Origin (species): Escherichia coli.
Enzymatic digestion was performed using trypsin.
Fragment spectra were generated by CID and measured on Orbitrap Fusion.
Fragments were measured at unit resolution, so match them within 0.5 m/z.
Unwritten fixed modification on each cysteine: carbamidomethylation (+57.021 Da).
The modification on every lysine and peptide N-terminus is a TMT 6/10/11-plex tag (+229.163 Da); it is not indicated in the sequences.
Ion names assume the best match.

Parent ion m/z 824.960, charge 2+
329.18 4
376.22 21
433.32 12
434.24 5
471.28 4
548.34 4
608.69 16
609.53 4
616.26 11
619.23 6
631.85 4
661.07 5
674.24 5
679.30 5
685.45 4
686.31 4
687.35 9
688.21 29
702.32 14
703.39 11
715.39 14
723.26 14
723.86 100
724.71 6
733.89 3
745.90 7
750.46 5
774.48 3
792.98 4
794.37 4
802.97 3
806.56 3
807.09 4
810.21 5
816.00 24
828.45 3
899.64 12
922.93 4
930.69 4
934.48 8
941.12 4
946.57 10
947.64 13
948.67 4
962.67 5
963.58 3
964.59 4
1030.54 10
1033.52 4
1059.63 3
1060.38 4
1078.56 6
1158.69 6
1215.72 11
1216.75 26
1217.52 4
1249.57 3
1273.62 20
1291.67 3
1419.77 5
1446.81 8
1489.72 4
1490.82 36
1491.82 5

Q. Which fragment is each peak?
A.
376.22 y1 +K
619.23 y4 +GAD
750.46 y5 +M
934.48 y7 +LA
1033.52 y8 +V
616.26 b3 +EQE
715.39 b4 +V
828.45 b5 +L
899.64 b6 +A
1030.54 b7 +M
1158.69 b9 +GA
1273.62 b10 +D
687.35 a4
1059.63 a8
816.00 precursor-H2O++

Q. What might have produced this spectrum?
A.
#1 EQEVLAMGADK [secure, 99%]

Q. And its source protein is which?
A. Aldehyde reductase Ahr (ahr, P27250), residues 205 to 215.

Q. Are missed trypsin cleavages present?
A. None present.

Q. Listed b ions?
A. b3, b4, b5, b6, b7, b9 and b10.